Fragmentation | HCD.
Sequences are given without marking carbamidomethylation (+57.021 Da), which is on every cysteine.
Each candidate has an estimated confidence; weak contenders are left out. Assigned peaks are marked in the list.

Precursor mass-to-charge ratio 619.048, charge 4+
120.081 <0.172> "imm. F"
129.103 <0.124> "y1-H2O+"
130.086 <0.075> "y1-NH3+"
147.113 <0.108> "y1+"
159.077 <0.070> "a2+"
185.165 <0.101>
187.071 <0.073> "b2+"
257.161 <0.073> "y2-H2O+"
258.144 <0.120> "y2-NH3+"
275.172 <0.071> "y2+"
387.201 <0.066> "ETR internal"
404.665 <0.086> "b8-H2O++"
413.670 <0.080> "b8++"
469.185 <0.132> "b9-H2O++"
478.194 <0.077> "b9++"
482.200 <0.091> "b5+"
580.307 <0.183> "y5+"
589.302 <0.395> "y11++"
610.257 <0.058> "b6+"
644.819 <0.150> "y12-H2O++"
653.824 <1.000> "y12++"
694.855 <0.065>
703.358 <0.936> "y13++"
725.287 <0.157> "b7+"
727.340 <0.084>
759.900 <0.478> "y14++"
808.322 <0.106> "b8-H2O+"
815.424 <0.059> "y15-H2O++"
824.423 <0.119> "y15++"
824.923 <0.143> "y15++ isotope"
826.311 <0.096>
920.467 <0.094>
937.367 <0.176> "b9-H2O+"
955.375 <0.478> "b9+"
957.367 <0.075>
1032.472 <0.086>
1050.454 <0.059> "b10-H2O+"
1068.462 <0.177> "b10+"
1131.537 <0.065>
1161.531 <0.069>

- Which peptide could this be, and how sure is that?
  GEGHTQDTELVETRPAGDGTFQK [99%]

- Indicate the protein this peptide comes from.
  HLA class I histocompatibility antigen, alpha chain E (HLA-E, P13747), residues 242 to 264.